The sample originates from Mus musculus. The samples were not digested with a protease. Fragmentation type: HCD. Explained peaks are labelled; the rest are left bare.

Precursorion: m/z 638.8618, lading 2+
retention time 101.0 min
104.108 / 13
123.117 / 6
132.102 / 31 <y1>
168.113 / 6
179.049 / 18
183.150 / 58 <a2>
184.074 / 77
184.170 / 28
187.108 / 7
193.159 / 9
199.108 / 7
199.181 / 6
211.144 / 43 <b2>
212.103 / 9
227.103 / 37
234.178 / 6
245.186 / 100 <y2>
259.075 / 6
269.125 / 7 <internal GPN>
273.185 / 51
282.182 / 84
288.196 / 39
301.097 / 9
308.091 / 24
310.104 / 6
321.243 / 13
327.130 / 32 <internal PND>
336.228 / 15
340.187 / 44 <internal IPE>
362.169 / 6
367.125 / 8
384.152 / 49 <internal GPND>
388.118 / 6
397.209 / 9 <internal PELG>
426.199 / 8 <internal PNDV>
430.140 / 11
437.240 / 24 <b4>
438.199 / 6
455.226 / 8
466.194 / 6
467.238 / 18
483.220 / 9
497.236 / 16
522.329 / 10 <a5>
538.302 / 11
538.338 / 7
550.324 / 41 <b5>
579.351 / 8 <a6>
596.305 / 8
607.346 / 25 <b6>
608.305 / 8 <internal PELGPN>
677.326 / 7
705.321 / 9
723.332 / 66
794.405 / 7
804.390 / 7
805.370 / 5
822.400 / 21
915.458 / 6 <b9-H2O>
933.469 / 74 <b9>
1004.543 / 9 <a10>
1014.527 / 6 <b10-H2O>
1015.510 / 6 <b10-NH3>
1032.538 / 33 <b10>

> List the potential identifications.
PIPELGPNDVLL (high)